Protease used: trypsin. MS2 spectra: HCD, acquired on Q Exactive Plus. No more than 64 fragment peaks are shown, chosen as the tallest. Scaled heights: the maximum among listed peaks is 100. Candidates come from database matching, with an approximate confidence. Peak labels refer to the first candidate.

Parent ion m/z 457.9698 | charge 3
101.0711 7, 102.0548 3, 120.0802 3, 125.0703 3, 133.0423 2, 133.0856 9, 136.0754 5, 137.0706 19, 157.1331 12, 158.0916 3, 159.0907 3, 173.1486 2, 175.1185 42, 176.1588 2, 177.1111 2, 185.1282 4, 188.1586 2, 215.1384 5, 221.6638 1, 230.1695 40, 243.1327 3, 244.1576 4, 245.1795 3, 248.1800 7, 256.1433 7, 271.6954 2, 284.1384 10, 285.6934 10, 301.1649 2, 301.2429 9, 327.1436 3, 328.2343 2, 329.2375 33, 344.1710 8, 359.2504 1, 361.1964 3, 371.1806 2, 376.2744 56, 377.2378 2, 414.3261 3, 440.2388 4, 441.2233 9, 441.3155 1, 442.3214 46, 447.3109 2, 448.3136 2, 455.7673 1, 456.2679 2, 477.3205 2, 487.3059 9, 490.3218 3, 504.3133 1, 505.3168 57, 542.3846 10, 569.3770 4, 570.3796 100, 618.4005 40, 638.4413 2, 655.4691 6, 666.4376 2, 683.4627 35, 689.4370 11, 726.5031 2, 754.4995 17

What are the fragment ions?
376.27 is y1, 505.32 is y2, 618.40 is y3, 689.44 is y4, 329.24 is b1, 442.32 is b2, 570.38 is b3, 683.46 is b4, 754.50 is b5, 359.25 is y1-NH3, 487.31 is y2-H2O, 244.16 is y2-H2O^2+, 666.44 is b4-NH3, 301.24 is a1, 414.33 is a2, 542.38 is a3, 655.47 is a4, 726.50 is a5, 157.13 is int(LA-CO), 185.13 is int(LA), 215.14 is int(LE-CO), 243.13 is int(LE), 101.07 is Q immonium, 102.05 is E immonium, 230.17 is tag ion

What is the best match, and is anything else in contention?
{"[TMT6plex]-VLQLALEK[TMT6plex]": "near certain, 99%"}

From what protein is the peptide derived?
Antiviral innate immune response receptor RIG-I (Rigi, Q6Q899), residues 170 to 177.

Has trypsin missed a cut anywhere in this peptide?
Zero.

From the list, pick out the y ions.
y1, y2, y3 and y4.